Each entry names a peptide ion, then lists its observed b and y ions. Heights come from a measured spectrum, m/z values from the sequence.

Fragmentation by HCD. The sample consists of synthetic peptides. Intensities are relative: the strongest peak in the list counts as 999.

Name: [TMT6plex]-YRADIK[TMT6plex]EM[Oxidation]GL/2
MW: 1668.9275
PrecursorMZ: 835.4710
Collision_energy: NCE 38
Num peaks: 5
549.335 200 b2
603.374 300 b6^2
667.895 699 b7^2
735.399 999 b4
935.543 100 y6

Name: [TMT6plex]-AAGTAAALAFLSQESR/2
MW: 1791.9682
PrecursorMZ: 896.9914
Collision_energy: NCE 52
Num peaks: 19
175.119 549 y1
262.151 519 y2
301.207 929 b1
372.244 440 b2
391.194 50 y3
429.266 440 b3
469.241 80 y8^2
519.252 40 y4
530.314 629 b4
601.351 969 b5
606.284 50 y5
672.388 999 b6
719.368 30 y6
743.425 789 b7
856.509 130 b8
866.437 20 y7
927.546 50 b9
937.474 20 y8
1050.558 10 y9

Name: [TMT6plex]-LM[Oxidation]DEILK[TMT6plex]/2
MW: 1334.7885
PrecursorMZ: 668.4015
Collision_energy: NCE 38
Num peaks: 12
343.254 799 b1
376.276 999 y1
489.360 629 y2
490.290 80 b2
602.444 340 y3
605.317 220 b3
731.486 599 y4
734.359 140 b4
846.513 210 y5
847.443 90 b5
960.527 70 b6
993.549 50 y6

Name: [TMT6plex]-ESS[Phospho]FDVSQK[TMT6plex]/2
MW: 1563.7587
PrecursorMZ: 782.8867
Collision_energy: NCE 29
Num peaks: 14
359.213 629 b1
376.276 569 y1
446.245 260 b2
504.334 270 y2
591.366 579 y3
613.243 40 b3
690.435 999 y4
805.462 240 y5
875.339 340 b5
952.530 430 y6
974.407 140 b6
1119.528 30 y7
1189.498 40 b8
1206.561 50 y8

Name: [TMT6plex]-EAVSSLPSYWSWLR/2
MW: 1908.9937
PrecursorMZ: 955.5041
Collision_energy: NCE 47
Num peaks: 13
175.119 569 y1
288.203 80 y2
359.213 999 b1
430.250 629 b2
474.282 40 y3
529.318 260 b3
561.314 30 y4
616.350 190 b4
703.382 210 b5
747.394 10 y5
816.466 80 b6
1000.551 20 b8
1094.542 20 y8

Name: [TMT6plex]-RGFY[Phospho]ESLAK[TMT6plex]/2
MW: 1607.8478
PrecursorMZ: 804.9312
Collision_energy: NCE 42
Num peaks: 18
376.276 999 y1
386.271 849 b1
443.293 140 b2
447.313 599 y2
481.720 30 b5^2
525.236 40 b6^2
560.397 190 y3
590.361 100 b3
647.429 300 y4
776.472 100 y5
833.391 20 b4
962.433 80 b5
1019.501 40 y6
1049.465 40 b6
1162.550 50 b7
1166.570 30 y7
1223.591 180 y8
1233.587 80 b8

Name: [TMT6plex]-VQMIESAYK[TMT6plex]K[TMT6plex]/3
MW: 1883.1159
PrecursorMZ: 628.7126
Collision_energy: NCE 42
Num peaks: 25
329.239 999 b1
367.270 100 y2^2
376.276 779 y1
448.802 150 y3^2
457.297 999 b2
484.321 100 y4^2
527.837 320 y5^2
588.338 719 b3
592.358 200 y6^2
648.900 160 y7^2
701.422 320 b4
714.420 160 y8^2
733.534 180 y2
754.931 60 b9^2
778.450 210 y9^2
830.464 320 b5
896.597 130 y3
917.496 160 b6
967.634 110 y4
988.534 130 b7
1054.666 110 y5
1151.597 60 b8
1183.709 180 y6
1296.793 90 y7
1427.833 50 y8

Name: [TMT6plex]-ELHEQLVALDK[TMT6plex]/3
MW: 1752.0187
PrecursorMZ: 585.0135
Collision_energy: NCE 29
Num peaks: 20
305.182 50 b3^2
359.213 10 b1
369.703 100 b4^2
376.276 170 y1
433.732 979 b5^2
472.297 30 b2
490.274 999 b6^2
491.303 320 y2
539.808 410 b7^2
575.327 340 b8^2
604.387 310 y3
609.356 70 b3
631.869 30 b9^2
675.424 549 y4
689.382 30 b10^2
738.398 60 b4
774.492 220 y5
866.457 20 b5
887.576 60 y6
979.541 10 b6

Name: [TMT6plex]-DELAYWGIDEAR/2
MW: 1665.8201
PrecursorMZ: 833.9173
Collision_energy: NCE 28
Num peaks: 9
175.119 250 y1
246.156 749 y2
345.197 250 b1
375.199 999 y3
474.240 500 b2
587.324 250 b3
658.361 500 b4
821.424 500 b5
1292.636 250 b9

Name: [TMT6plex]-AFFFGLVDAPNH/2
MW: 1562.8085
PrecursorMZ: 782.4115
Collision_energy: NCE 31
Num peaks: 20
156.077 999 y1
270.120 360 y2
301.207 160 b1
367.172 809 y3
438.210 420 y4
448.276 170 b2
553.237 90 y5
595.344 210 b3
652.305 30 y6
742.413 200 b4
765.389 30 y7
799.434 340 b5
822.410 30 y8
912.518 330 b6
969.479 10 y9
1011.586 180 b7
1126.613 589 b8
1197.651 370 b9
1263.616 20 y11
1408.746 70 b11

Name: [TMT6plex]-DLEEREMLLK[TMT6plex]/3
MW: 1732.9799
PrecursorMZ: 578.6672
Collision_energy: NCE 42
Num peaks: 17
345.197 539 b1
376.276 999 y1
436.737 220 b5^2
458.281 300 b2
489.360 749 y2
501.259 60 b6^2
509.818 200 y6^2
566.779 90 b7^2
574.339 460 y7^2
587.324 639 b3
602.444 360 y3
623.321 140 b8^2
638.860 70 y8^2
679.863 100 b9^2
695.402 350 y9^2
716.366 210 b4
862.527 130 y5

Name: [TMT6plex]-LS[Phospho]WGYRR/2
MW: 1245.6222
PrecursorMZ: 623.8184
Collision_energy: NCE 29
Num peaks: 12
175.119 999 y1
331.220 20 y2
343.254 290 b1
494.283 10 y3
510.253 40 b2
536.763 30 b6^2
551.305 50 y4
737.384 90 y5
753.353 10 b4
904.383 20 y6
916.417 10 b5
1072.518 70 b6

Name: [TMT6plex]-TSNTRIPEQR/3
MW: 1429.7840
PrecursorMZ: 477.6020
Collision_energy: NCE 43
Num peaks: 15
175.119 849 y1
265.140 140 y4^2
303.178 989 y2
331.218 170 b1
395.224 939 b5^2
418.250 200 b2
432.220 150 y3
451.766 150 b6^2
500.293 80 b7^2
529.273 999 y4
532.293 270 b3
564.814 360 b8^2
628.843 100 b9^2
633.341 150 b4
642.357 330 y5